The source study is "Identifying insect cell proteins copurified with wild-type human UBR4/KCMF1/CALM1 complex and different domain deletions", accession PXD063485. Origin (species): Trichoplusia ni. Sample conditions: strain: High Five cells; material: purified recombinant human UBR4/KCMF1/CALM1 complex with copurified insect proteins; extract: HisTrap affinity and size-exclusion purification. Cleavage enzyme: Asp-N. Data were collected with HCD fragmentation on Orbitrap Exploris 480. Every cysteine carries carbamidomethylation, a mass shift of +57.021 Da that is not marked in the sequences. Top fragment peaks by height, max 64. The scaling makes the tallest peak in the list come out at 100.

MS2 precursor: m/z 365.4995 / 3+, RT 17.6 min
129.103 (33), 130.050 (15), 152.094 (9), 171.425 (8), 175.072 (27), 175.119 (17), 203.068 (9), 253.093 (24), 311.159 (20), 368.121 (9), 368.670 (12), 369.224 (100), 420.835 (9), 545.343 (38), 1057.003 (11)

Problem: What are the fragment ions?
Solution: {"175.119": "y1", "369.224": "y3", "311.159": "y5^2", "368.670": "y6^2", "203.068": "b2", "175.072": "a2", "253.093": "int DH", "368.121": "int DHD"}

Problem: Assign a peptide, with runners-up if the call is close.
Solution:
- DSGVDHDPPR, very high

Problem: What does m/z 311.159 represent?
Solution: The peak at m/z 311.159 belongs to y5^2, i.e. the last 5 residues (HDPPR), charge 2+.